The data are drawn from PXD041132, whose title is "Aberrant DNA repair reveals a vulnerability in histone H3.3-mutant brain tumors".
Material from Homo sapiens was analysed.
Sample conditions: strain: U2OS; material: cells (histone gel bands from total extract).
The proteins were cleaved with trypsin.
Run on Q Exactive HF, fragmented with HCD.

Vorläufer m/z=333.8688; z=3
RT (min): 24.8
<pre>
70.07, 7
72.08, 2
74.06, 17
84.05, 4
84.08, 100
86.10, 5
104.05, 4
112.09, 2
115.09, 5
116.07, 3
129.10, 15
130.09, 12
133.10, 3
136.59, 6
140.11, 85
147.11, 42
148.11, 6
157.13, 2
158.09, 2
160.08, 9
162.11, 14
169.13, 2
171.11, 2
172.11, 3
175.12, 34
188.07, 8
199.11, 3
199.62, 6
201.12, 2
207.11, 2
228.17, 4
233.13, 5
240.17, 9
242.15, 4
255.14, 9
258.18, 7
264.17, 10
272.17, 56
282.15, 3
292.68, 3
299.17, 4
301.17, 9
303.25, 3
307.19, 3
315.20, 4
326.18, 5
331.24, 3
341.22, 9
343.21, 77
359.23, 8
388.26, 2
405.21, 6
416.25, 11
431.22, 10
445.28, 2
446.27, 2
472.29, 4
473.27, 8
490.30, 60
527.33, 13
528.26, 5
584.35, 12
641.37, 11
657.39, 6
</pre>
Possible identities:
1) KKDTLAPAR (75%)
Precursor neutral mass: 998.585 Da
Identified fragments:
<pre>
70.07, 7 = Imm-P
72.08, 2 = ?
74.06, 17 = Imm-T
84.05, 4 = ?
84.08, 100 = Imm-K-NH3
86.10, 5 = Imm-L/I
104.05, 4 = ?
112.09, 2 = Imm-R-NH3
115.09, 5 = ?
116.07, 3 = ?
129.10, 15 = b_2^2
130.09, 12 = ?
133.10, 3 = ?
136.59, 6 = ?
140.11, 85 = ?
147.11, 42 = ?
148.11, 6 = ?
157.13, 2 = ?
158.09, 2 = y_1-NH3
160.08, 9 = ?
162.11, 14 = ?
169.13, 2 = ?
171.11, 2 = ?
172.11, 3 = y_3^2
175.12, 34 = y_1
188.07, 8 = ?
199.11, 3 = ?
199.62, 6 = ?
201.12, 2 = ?
207.11, 2 = ?
228.17, 4 = ?
233.13, 5 = ?
240.17, 9 = b_2-NH3
242.15, 4 = ?
255.14, 9 = ?
258.18, 7 = ?
264.17, 10 = y_5^2
272.17, 56 = ?
282.15, 3 = ?
292.68, 3 = ?
299.17, 4 = ?
301.17, 9 = ?
303.25, 3 = ?
307.19, 3 = ?
315.20, 4 = ?
326.18, 5 = y_3-NH3
331.24, 3 = ?
341.22, 9 = ?
343.21, 77 = y_3
359.23, 8 = ?
388.26, 2 = ?
405.21, 6 = ?
416.25, 11 = ?
431.22, 10 = ?
445.28, 2 = a_4
446.27, 2 = ?
472.29, 4 = ?
473.27, 8 = b_4
490.30, 60 = ?
527.33, 13 = y_5
528.26, 5 = ?
584.35, 12 = ?
641.37, 11 = ?
657.39, 6 = b_6
</pre>